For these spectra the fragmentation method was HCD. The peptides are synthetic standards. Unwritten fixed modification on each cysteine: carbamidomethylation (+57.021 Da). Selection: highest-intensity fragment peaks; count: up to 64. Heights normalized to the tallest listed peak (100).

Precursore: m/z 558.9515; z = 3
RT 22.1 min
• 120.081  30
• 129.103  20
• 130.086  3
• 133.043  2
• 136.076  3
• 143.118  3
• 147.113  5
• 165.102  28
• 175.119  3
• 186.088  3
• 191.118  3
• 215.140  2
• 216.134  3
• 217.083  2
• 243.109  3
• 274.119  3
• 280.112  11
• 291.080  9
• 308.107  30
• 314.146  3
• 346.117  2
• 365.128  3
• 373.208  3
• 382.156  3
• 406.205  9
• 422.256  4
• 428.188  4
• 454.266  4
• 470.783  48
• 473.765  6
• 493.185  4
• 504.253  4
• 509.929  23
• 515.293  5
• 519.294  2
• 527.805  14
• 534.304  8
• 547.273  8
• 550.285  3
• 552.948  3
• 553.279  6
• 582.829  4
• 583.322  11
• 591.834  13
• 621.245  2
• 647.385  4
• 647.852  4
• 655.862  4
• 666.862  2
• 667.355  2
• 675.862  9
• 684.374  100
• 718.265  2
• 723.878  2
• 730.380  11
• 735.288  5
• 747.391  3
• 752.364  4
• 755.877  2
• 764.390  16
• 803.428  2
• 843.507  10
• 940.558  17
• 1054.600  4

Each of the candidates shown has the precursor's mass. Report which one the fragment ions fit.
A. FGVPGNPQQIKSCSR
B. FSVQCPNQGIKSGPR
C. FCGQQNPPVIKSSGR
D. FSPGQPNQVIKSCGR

FCGQQNPPVIKSSGR, listed as C. Number of matched b and y ions: 2 for A, 3 for B, 19 for C and 2 for D.

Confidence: 99%
What each peak is: 120.081 = imm(F); 133.043 = imm(C(cam)); 175.119 = y1; 186.088 = int GQ; 216.134 = int KS; 243.109 = int QN; 280.112 = a2; 308.107 = b2; 314.146 = int GQQ; 346.117 = int CGQ; 365.128 = b3; 406.205 = y4; 422.256 = y8++; 428.188 = int GQQN; 470.783 = y9++; 493.185 = b4; 509.929 = y14+++; 519.294 = y10-NH3++; 527.805 = y10++; 534.304 = y5; 552.948 = parent-H2O+++; 553.279 = parent-NH3+++; 582.829 = y11-H2O++; 583.322 = y11-NH3++; 591.834 = y11++; 621.245 = b5; 647.385 = y6; 655.862 = y12++; 675.862 = y13-NH3++; 684.374 = y13++; 718.265 = b6-NH3; 735.288 = b6; 755.877 = y14-NH3++; 764.390 = y14++; 843.507 = y8; 940.558 = y9; 1054.600 = y10